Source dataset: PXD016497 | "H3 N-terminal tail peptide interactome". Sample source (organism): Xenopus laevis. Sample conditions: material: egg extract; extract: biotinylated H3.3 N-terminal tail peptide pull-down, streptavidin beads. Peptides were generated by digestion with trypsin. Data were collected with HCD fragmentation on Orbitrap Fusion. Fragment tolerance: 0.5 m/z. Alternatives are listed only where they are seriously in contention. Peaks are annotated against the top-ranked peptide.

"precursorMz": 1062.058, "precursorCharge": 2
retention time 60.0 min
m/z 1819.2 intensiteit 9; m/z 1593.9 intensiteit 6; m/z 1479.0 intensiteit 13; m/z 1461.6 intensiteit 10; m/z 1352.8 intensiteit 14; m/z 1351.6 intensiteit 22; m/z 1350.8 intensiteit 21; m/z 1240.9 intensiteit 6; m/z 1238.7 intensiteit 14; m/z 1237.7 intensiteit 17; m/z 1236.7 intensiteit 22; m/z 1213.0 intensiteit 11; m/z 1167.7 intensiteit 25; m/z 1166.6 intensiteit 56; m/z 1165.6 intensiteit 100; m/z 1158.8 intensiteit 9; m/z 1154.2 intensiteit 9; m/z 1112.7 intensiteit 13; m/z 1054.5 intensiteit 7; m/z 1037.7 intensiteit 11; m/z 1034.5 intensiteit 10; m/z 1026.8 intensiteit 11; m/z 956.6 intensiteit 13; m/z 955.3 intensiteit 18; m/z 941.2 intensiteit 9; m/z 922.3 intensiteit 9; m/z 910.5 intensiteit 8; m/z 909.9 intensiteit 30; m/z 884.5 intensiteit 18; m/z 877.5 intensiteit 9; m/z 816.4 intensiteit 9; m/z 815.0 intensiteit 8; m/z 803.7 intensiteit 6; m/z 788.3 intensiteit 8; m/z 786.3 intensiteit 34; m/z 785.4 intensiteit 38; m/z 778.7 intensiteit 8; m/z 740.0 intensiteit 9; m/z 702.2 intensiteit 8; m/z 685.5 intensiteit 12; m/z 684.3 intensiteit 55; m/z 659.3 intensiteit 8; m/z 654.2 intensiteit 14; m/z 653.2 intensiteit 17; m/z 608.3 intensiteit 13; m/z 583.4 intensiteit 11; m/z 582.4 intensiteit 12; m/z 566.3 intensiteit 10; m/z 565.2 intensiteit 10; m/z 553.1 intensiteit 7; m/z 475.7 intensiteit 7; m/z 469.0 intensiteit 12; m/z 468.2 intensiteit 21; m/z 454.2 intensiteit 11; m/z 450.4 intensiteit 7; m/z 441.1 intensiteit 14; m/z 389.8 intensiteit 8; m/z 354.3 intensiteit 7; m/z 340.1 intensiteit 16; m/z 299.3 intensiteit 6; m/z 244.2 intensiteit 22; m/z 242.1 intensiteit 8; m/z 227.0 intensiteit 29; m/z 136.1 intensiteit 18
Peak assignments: y2 at 244.2 | y6 at 684.3 | y7 at 785.4 | y8 at 884.5 | y11 at 1165.6 | y12 at 1236.7 | y13 at 1350.8 | y14 at 1479.0 | y14++ at 740.0 | y19++ at 1026.8 | y3-H2O at 354.3 | imm Y at 136.1 | y6 isotope at 685.5 | y11 isotope at 1166.6 | y12 isotope at 1237.7 | y13 isotope at 1351.6
Interpretation: AAYPELQNAPLAVTPSQQPK, probability 99%
Formula: C95H151N25O30; Intensity explained: 44%; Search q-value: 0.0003